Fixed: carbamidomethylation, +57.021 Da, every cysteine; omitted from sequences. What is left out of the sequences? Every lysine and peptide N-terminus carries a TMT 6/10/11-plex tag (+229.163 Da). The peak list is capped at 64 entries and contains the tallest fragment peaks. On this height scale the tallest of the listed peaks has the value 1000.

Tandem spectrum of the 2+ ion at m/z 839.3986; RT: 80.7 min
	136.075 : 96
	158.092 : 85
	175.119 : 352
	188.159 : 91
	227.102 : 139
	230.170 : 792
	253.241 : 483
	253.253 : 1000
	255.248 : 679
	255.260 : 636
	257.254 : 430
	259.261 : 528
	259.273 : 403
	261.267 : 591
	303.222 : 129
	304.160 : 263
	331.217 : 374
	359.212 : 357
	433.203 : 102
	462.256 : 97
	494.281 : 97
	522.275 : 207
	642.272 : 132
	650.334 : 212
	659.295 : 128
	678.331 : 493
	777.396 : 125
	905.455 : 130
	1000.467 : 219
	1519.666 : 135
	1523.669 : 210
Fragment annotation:
m/z 175.119: y(1) +R
m/z 304.160: y(2) +E
m/z 433.203: y(3) +E
m/z 659.295: y(5) +PE
m/z 1000.467: y(9)
m/z 331.217: b(1) +T
m/z 462.256: b(2) +M
m/z 678.331: b(4) +TD
m/z 777.396: b(5) +V
m/z 905.455: b(7) +AG
m/z 158.092: y(1)-NH3
m/z 642.272: y(5)-NH3
m/z 303.222: a(1)
m/z 650.334: a(4)
m/z 230.170: cleaved tag
Leading candidate: TMTDVAGNPEEER
Certainty: 99%
Runners-up: none
PTMs: only the fixed ones; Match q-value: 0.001; Organism: Mytilus galloprovincialis

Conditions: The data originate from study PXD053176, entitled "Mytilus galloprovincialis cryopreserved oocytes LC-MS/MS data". The biological source of the sample is Mytilus galloprovincialis. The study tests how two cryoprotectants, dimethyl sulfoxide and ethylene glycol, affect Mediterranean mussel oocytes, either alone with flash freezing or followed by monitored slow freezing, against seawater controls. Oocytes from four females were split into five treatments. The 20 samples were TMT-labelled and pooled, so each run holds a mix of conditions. The sample: material: oocytes; multiplexed conditions: seawater control, DMSO 1.5 M, ethylene glycol 1.5 M, each cryoprotectant with flash freezing or monitored slow freezing; fraction: 1. Proteolysis was carried out with trypsin. Recorded on LTQ Orbitrap Elite.